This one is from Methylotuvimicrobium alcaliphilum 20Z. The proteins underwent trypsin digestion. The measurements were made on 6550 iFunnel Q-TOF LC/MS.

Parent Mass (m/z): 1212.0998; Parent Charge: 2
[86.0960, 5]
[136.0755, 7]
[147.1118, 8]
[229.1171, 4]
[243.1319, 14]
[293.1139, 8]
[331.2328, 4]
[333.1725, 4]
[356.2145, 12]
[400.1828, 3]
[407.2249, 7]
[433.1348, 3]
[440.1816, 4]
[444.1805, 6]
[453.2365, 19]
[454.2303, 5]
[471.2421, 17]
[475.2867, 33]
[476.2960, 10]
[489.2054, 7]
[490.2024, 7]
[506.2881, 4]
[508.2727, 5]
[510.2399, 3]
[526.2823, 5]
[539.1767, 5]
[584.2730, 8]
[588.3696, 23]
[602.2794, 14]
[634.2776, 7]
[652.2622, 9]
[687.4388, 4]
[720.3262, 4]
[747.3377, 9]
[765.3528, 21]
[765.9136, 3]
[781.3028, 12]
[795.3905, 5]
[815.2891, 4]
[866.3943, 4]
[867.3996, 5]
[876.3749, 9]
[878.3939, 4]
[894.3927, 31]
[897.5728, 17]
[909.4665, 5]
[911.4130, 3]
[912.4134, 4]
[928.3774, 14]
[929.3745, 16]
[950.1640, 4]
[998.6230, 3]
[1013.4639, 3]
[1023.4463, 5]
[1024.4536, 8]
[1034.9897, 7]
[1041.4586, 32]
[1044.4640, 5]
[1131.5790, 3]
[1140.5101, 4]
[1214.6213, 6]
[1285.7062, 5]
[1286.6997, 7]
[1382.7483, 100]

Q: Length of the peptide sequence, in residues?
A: 22 residues.

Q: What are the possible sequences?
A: ELLDMYEFPGDDTPLVIGSALK
Match confidence: confident

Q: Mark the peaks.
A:
147.1118: y1
331.2328: y3
475.2867: y5
588.3696: y6
687.4388: y7
897.5728: y9
998.6230: y10
1285.7062: y13
1382.7483: y14
243.1319: b2
356.2145: b3
471.2421: b4
602.2794: b5
765.3528: b6
894.3927: b7
1041.4586: b8
453.2365: b4-H2O
584.2730: b5-H2O
747.3377: b6-H2O
876.3749: b7-H2O
1023.4463: b8-H2O
866.3943: a7
1013.4639: a8
229.1171: int LD
293.1139: int YE
440.1816: int YEF
539.1767: int DMYE
86.0960: imm. L/I
136.0755: imm. Y
1286.6997: y13 13C

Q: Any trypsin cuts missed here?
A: None were missed.

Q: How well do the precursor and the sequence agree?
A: That is an error of -5.3 ppm, since the calculated m/z is 1212.1062.